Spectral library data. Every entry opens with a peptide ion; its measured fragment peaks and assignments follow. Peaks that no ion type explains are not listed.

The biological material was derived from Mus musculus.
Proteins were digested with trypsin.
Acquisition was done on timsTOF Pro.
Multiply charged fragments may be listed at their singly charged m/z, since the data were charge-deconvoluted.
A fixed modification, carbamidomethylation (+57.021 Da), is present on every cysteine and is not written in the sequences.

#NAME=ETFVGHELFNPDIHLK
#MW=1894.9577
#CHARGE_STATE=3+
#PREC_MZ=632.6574
|M/Z|RA|annotation|
|:-:|:-:|:-:|
|397.254|37|y3|
|405.212|20|internal-TFVG|
|437.213|13|internal-GHEL|
|510.339|42|y4|
|671.306|29|b6|
|710.372|17|y12++|
|722.413|100|y6|
|782.339|40|b7-H2O|
|836.460|80|y7|
|895.434|47|b8-H2O|
|913.442|72|b8|
|983.537|11|y8|
|1060.513|14|b9|
|1079.582|6|y9-NH3|
|1156.549|10|b10-H2O|
|1157.519|6|b10-NH3|
|1225.641|15|y10|
|1665.896|57|y14|
END
Assignment confidence: very strong

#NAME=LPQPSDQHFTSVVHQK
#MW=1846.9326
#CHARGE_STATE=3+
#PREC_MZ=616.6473
|M/Z|RA|annotation|
|:-:|:-:|:-:|
|258.142|4|y2-NH3|
|300.116|6|internal-PSD|
|321.190|6|b3-H2O|
|412.223|9|y3|
|511.302|6|y4|
|565.232|10|internal-PSDQH|
|597.317|21|y10-NH3++|
|712.295|7|internal-PSDQHF|
|746.863|15|y13-NH3++|
|766.370|5|b7|
|798.439|14|y7|
|819.404|10|y14++|
|867.930|8|y15++|
|868.424|11|y15++ isotope|
|945.499|10|y8|
|1082.558|16|y9|
|1509.735|100|y13|
|1620.793|38|y14-NH3|
|1734.838|51|y15|
|1847.931|31|prec|
END
Assignment confidence: very strong

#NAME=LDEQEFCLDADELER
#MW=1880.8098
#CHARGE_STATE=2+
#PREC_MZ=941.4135
|M/Z|RA|annotation|
|:-:|:-:|:-:|
|304.159|18|y2|
|486.214|47|b4|
|528.274|11|y4-H2O|
|546.281|17|y4|
|597.240|7|b5-H2O|
|615.263|100|b5|
|634.287|19|y10++|
|661.323|15|y5|
|732.344|79|y6|
|847.375|62|y7|
|922.365|27|b7|
|960.460|77|y8|
|1035.440|7|b8|
|1150.457|7|b9|
|1267.564|39|y10|
END
Assignment confidence: very strong